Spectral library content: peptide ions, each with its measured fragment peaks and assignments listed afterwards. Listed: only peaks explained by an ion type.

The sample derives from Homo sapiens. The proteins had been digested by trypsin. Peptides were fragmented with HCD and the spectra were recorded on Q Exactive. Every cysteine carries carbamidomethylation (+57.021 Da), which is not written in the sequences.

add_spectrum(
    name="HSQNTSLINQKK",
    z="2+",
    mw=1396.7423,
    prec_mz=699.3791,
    mz_array=[101.071,110.071,129.102,130.086,147.112,197.103,216.098,225.098,243.108,275.207,403.266,467.199,500.284,517.309,553.276,568.247,630.392,630.850,637.268,690.371,743.480,750.351,768.362,830.508,863.437,881.443,931.558,977.477,995.485,1045.594,1123.548,1156.629,1173.657,1243.670,1260.688],
    intensity_array=[4,100,59,9,34,7,8,56,7,21,8,6,7,26,43,4,10,8,4,64,8,17,26,10,10,24,9,4,19,23,15,16,26,8,44],
    label=["Q immonium","H immonium","y1-H2O","y1-NH3","y1","a2","int SQ","b2","int QN","y2","y3","b4","y4-NH3","y4","b10-H2O++","b5","y5","y11++","b6-H2O","precursor-H2O++","y6","b7-H2O","b7","y7","b8-H2O","b8","y8","b9-H2O","b9","y9","b10","y10-NH3","y10","y11-NH3","y11"]
)
Conf.: 0.99

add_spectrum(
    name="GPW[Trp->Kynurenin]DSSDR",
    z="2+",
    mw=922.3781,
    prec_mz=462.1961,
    mz_array=[112.087,127.086,155.081,158.092,175.119,273.118,288.134,290.146,345.154,360.150,377.177,403.160,424.677,433.684,446.198,447.183,460.182,464.209,561.223,562.211,579.235,634.242,751.299,752.283,769.308],
    intensity_array=[1,77,33,3,30,3,8,3,6,1,12,1,3,12,3,3,3,71,6,3,100,3,8,26,86],
    label=["R-NH3 immonium","a2","b2","y1-NH3","y1","y2-NH3","int PW[Trp->Kynurenin]","y2","b3","y3-NH3","y3","int PW[Trp->Kynurenin]D","y7-H2O++","y7++","y4-H2O","y4-NH3","b4","y4","y5-H2O","y5-NH3","y5","b6","y6-H2O","y6-NH3","y6"]
)
Conf.: 0.90

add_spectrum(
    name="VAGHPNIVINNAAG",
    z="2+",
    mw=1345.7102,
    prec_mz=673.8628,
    mz_array=[110.071,115.087,143.081,143.118,147.076,158.092,185.165,186.087,213.159,228.134,229.093,300.130,325.186,337.198,342.178,345.189,365.193,394.724,413.213,424.254,451.266,508.287,537.339,556.795,565.309,576.287,592.317,600.827,661.376,689.371,760.442,788.440,873.527,901.524,1015.566,1129.612],
    intensity_array=[19,6,11,5,11,7,8,10,7,14,34,19,6,15,11,5,27,13,6,9,7,12,5,16,37,8,10,27,9,48,6,100,7,66,42,14],
    label=["H immonium","int AA-CO","int AA","a2","y2","int NA-CO","int IV-CO","int NA","int IV","b3","int NN","int NNA","int PNI","a4","int INN","b7++","b4","b8++","int INNA","int PNIV","b9++","b10++","int PNIVI","b11-NH3++","b11++","b6","b12-NH3++","b12++","a7","b7","a8","b8","a9","b9","b10","b11"]
)
Conf.: 0.99

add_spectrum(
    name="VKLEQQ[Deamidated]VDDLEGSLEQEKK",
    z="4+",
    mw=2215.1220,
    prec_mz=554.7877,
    mz_array=[101.071,102.055,129.102,130.086,147.113,183.113,201.123,215.139,228.171,229.118,231.061,240.098,243.134,258.109,275.208,330.129,344.145,371.191,404.250,452.285,459.747,500.235,515.262,524.268,532.308,580.810,598.353,638.323,661.349,686.833,695.837,709.386,710.370,727.397,745.372,774.434,861.464,918.487,1029.518,1047.528,1056.521],
    intensity_array=[12,31,80,15,31,8,30,33,14,12,16,10,24,16,20,11,17,10,9,9,29,10,24,22,14,29,11,23,29,8,60,8,16,60,11,22,21,100,12,52,11],
    label=["Q immonium","E immonium","y1-H2O","y1-NH3","y1","int SL-H2O","int SL","int LE-CO","b2","int Q[Deamidated]V","int DD","int EQ-H2O","int LE","int EQ","y2","int VDD","int Q[Deamidated]VD","int LEQ","y3","b4-H2O","y8++","int LEQQ[Deamidated]","y9-H2O++","y9++","y4","y10++","b5","y11++","y5","y12-H2O++","y12++","b6-H2O","b6-NH3","b6","y13++","y6","y7","y8","y9-H2O","y9","b9"]
)
Conf.: 0.95
Alternative assignments: VKLEQ[Deamidated]QVDDLEGSLEQEKK, probability 0.05